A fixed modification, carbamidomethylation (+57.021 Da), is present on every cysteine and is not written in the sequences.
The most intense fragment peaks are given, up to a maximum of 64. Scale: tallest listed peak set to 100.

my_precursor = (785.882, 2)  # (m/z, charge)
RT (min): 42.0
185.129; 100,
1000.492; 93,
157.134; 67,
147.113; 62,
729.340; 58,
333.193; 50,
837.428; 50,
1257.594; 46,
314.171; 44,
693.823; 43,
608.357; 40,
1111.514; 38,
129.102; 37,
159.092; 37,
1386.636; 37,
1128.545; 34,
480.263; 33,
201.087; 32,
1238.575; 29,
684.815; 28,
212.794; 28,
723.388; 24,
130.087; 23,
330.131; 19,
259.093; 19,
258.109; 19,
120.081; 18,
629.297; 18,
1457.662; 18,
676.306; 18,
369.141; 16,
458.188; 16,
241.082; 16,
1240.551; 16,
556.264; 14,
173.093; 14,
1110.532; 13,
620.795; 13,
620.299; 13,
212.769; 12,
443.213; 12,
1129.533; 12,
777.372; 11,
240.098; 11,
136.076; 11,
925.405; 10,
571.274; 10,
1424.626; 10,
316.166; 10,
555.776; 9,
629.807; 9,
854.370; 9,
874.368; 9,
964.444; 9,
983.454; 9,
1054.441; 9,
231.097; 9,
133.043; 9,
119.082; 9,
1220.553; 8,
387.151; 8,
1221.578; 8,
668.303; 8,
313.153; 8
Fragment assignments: 147.113 is y1 +K, 333.193 is y2 +W, 480.263 is y3 +F, 608.357 is y4 +K, 723.388 is y5 +D, 837.428 is y6 +N, 1000.492 is y7 +Y, 1128.545 is y8 +Q, 1257.594 is y9 +E, 629.297 is y9^2, 1386.636 is y10 +E, 693.823 is y10^2, 1457.662 is y11 +A, 729.340 is y11^2, 185.129 is b2 +IA, 314.171 is b3 +E, 443.213 is b4 +E, 571.274 is b5 +Q, 1238.575 is b10, 129.102 is y1-H2O, 130.087 is y1-NH3, 316.166 is y2-NH3, 983.454 is y7-NH3, 1110.532 is y8-H2O, 1111.514 is y8-NH3, 555.776 is y8-H2O^2, 556.264 is y8-NH3^2, 620.299 is y9-H2O^2, 684.815 is y10-H2O^2, 1220.553 is b10-H2O, 157.134 is a2, 777.372 is precursor-NH3^2, 173.093 is int. AE-CO, 201.087 is int. AE, 231.097 is int. EE-CO, 240.098 is int. EQ-H2O, 241.082 is int. EE-H2O, 258.109 is int. EQ, 259.093 is int. EE, 330.131 is int. AEE, 369.141 is int. EEQ-H2O, 387.151 is int. EEQ, 458.188 is int. AEEQ, 120.081 is imm(F), 136.076 is imm(Y), 159.092 is imm(W), 620.795 is y9-H2O^2 isotope
Call: IAEEQYNDKFWK, probability 0.99
Intensity explained: 88%
Backbone bonds with an ion: 11 of 11
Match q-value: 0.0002
Protein: Endoplasmin (hsp90b1, Q7T3L3)
Location: 475-486
Taxon: Danio rerio
Precursor neutral mass: 1569.749 Da

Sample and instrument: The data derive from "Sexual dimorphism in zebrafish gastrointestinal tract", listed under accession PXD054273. Source species: Danio rerio. Experimental condition: material: gastrointestinal tract. Protease used: trypsin. Fragment spectra were generated by HCD and measured on Q Exactive HF.